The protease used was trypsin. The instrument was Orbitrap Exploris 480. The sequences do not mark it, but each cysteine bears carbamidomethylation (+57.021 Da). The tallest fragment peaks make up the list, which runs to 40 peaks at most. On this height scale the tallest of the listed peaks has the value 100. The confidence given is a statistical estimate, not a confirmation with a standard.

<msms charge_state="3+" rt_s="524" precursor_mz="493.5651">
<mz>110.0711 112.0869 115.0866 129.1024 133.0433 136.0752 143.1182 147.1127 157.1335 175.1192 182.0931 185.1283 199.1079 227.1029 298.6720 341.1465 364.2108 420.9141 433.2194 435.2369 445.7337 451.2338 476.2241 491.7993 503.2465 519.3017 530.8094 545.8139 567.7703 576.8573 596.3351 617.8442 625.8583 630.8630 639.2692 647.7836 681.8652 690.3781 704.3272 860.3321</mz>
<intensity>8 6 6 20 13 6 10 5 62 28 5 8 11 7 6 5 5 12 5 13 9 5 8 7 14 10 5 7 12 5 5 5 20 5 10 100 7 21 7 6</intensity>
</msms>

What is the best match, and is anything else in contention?
AICEDRNGQPYR
Probability correct: 99%

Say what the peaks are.
imm R-17 (112.0869), imm C(cam) (133.0433), imm Y (136.0752), a2 (157.1335), y1 (175.1192), b2 (185.1283), y3 (435.2369), y7^2 (445.7337), y8^2 (503.2465), y9^2 (567.7703), y10-17^2 (639.2692), y10^2 (647.7836), y11^2 (704.3272)

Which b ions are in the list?
b2.

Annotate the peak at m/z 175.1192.
The signal at m/z 175.1192 is annotated y1: the last residue (R), charge 1+.